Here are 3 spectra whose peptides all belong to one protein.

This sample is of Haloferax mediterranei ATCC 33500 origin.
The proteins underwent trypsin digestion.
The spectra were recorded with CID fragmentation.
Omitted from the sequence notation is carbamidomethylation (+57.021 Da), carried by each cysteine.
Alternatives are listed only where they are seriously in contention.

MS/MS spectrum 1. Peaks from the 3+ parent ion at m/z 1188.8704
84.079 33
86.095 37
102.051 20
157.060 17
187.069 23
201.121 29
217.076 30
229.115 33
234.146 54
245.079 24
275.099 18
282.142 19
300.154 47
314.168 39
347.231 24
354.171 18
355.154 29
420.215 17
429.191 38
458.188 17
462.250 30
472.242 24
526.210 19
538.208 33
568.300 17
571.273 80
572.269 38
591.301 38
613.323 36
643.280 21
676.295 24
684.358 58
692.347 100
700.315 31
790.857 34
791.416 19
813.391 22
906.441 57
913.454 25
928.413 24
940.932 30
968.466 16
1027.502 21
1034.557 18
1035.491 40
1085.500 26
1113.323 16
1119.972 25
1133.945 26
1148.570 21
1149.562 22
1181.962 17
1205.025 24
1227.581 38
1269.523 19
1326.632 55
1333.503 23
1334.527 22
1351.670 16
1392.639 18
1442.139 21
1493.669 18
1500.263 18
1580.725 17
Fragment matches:
mz,ion
86.095,imm L/I
187.069,b2
234.146,y2
245.079,int(ED)
282.142,b3-H2O
300.154,b3
347.231,y3
429.191,b4
462.250,y4
571.273,b6
591.301,y5
684.358,b7
692.347,y6
790.857,y14++
791.416,y7
813.391,b8
906.441,y8
928.413,b9
1027.502,b10
1035.491,y9
1119.972,y20++
1148.570,y10
1205.025,y22++
1227.581,b12
1326.632,b13
1392.639,y12
1493.669,y13
1580.725,y14
Rank 1: ADIEAAIEDVEAVLEDDDASTDELEDVTEDLSK, 99%

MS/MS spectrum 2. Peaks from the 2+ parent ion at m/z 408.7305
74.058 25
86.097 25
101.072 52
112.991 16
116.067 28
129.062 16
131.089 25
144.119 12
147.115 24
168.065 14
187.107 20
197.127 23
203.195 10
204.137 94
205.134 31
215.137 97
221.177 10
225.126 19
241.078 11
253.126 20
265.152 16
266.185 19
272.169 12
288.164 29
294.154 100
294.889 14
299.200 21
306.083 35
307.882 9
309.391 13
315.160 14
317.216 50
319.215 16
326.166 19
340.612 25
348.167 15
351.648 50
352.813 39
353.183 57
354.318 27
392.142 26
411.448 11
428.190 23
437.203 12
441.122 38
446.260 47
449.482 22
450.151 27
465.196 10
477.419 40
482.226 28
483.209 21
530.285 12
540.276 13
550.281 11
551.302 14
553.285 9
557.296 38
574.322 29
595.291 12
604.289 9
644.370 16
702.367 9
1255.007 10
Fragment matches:
mz,ion
86.097,imm L/I
101.072,imm Q
147.115,y1
187.107,y2-NH3
204.137,y2
215.137,a2
225.126,b2-H2O
317.216,y3
353.183,b3-H2O
446.260,y4
482.226,b4-H2O
483.209,b4-NH3
557.296,y5-NH3
574.322,y5
Rank 1: ELQEIGK, 99%

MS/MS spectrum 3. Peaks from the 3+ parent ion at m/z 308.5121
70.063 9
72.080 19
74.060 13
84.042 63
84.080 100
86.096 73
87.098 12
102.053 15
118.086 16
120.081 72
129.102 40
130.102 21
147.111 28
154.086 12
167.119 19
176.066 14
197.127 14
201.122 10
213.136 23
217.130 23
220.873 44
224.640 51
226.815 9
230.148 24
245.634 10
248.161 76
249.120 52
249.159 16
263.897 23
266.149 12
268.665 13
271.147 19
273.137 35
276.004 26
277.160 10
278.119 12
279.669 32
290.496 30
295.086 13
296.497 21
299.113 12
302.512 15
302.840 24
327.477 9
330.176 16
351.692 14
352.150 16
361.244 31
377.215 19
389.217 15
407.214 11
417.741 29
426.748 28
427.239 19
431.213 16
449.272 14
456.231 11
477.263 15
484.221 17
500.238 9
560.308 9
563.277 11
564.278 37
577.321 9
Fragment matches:
mz,ion
74.060,y1++
84.080,imm K-NH3
86.096,imm L/I
87.098,imm L/I 13C
120.081,imm F
129.102,y1-H2O
147.111,y1
224.640,y4++
230.148,y2-H2O
248.161,y2
273.137,b5-H2O++
302.512,parent-H2O+++
302.840,parent-NH3+++
330.176,b3-NH3
361.244,y3
389.217,b7++
417.741,y7-H2O++
426.748,y7++
431.213,int(ESLT)
563.277,b5
577.321,y5
Rank 1: AKFESLTK, 98%

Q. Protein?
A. Chaperone protein DnaK (dnaK, Q9HHB9).

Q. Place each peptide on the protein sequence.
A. AKFESLTK (277-284), ADIEAAIEDVEAVLEDDDASTDELEDVTEDLSK (537-569), ELQEIGK (570-576).

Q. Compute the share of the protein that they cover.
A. Sequence coverage is 8% (48 of 625 residues).